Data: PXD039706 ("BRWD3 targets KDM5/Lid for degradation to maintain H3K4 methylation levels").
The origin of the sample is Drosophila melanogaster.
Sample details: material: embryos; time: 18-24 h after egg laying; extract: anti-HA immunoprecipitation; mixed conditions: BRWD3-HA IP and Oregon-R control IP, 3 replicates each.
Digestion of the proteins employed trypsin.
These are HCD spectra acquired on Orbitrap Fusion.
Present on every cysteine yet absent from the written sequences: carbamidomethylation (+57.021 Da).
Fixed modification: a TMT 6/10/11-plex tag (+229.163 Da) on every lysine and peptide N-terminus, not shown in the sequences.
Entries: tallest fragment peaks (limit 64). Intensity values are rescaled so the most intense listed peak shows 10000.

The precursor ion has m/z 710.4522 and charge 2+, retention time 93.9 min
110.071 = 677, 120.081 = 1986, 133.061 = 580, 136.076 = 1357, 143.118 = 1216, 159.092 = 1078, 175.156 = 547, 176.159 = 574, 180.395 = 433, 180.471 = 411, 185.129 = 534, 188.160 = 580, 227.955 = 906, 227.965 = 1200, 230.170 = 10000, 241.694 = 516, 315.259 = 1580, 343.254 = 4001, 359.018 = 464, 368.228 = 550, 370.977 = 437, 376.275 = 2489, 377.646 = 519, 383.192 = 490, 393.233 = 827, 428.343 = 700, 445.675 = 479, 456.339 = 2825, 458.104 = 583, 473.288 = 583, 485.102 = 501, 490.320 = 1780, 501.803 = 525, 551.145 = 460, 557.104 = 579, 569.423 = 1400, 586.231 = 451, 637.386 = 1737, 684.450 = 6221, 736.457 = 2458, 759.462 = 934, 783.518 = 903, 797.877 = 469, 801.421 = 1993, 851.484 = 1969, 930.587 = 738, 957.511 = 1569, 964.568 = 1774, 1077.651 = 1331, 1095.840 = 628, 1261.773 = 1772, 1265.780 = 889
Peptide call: LLLDVFNK (99%)
PTMs: only the fixed ones
Chemical formula: C62[13C]8H116N12[15N]2O16
Cleavages seen: 7 of 7
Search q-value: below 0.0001
Protein match: Nuclear migration protein nudC (nudC, Q9VVA6)
Protein positions: 52-59
Protein's organism: Drosophila melanogaster
Fragment matches:
110.071 = 677 "unknown", 120.081 = 1986 "imm(F)", 133.061 = 580 "unknown", 136.076 = 1357 "unknown", 143.118 = 1216 "unknown", 159.092 = 1078 "unknown", 175.156 = 547 "unknown", 176.159 = 574 "unknown", 180.395 = 433 "unknown", 180.471 = 411 "unknown", 185.129 = 534 "unknown", 188.160 = 580 "unknown", 227.955 = 906 "unknown", 227.965 = 1200 "unknown", 230.170 = 10000 "cleaved tag", 241.694 = 516 "unknown", 315.259 = 1580 "a1", 343.254 = 4001 "b1", 359.018 = 464 "unknown", 368.228 = 550 "unknown", 370.977 = 437 "unknown", 376.275 = 2489 "y1", 377.646 = 519 "unknown", 383.192 = 490 "unknown", 393.233 = 827 "unknown", 428.343 = 700 "a2", 445.675 = 479 "unknown", 456.339 = 2825 "b2", 458.104 = 583 "unknown", 473.288 = 583 "y2-NH3", 485.102 = 501 "unknown", 490.320 = 1780 "y2", 501.803 = 525 "unknown", 551.145 = 460 "unknown", 557.104 = 579 "unknown", 569.423 = 1400 "b3", 586.231 = 451 "unknown", 637.386 = 1737 "y3", 684.450 = 6221 "b4", 736.457 = 2458 "y4", 759.462 = 934 "unknown", 783.518 = 903 "b5", 797.877 = 469 "unknown", 801.421 = 1993 "unknown", 851.484 = 1969 "y5", 930.587 = 738 "b6", 957.511 = 1569 "unknown", 964.568 = 1774 "y6", 1077.651 = 1331 "y7", 1095.840 = 628 "unknown", 1261.773 = 1772 "unknown", 1265.780 = 889 "unknown"